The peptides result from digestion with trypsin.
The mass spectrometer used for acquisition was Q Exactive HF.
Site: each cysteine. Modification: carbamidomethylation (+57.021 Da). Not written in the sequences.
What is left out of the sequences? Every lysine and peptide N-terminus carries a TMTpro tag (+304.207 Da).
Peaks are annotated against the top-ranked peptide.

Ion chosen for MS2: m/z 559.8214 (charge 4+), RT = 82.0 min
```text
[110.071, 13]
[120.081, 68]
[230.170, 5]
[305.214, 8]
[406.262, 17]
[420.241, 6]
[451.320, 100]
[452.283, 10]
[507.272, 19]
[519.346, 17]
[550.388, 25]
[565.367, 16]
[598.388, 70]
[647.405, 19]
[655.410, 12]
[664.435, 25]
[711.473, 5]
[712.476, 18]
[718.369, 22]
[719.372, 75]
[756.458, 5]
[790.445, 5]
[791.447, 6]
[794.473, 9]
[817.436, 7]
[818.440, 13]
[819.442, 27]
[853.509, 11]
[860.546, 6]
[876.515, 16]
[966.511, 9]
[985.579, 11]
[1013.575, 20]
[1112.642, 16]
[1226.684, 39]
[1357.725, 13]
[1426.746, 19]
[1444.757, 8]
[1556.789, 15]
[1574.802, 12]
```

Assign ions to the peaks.
- y1+, 451.320
- y2+, 550.388
- b1+, 452.283
- b2+, 565.367
- b3+, 664.435
- b5+, 876.515
- b6+, 1013.575
- b7+, 1112.642
- b8+, 1226.684
- b9+, 1357.725
- b10+, 1444.757
- b10-H2O+, 1426.746
- a6+, 985.579
- H immonium, 110.071
- F immonium, 120.081
- intact tag, 305.214

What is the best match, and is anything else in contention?
FLVPDHVNMSELVK
Probability: 99%

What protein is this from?
Microtubule-associated protein 1 light chain 3 alpha (Map1lc3a, Q6XVN8), residues 52 to 65.

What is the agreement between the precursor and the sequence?
The computed m/z is 559.8218; the error is therefore -0.8 ppm.

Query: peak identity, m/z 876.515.
m/z 876.515 is labelled b5+, which refers to the first 5 residues (FLVPD), charge 1+.

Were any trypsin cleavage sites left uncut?
Zero.